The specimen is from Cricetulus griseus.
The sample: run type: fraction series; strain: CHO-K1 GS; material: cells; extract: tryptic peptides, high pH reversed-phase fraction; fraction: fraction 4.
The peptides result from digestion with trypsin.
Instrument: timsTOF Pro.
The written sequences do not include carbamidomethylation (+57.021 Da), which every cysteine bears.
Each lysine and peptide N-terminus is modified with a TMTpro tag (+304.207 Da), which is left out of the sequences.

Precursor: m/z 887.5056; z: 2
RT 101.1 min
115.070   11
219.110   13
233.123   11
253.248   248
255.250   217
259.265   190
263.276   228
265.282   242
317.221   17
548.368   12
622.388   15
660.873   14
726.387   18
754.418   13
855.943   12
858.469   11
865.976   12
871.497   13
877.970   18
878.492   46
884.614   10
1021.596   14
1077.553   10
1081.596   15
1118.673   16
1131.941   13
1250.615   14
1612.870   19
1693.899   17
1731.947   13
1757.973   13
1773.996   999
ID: SSTINTIMGNK
Reliability: strong
Chemical formula: C63[13C]14H134N16[15N]4O24S
Monoisotopic mass: 1772.9952 Da
Cleavages seen: 3 of 10
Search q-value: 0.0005
Neutral mass: 1772.997 Da
Annotation:
y3 622.388
y7 1081.596
b7 1021.596
prec-H2O 2+ 878.492
prec 1773.996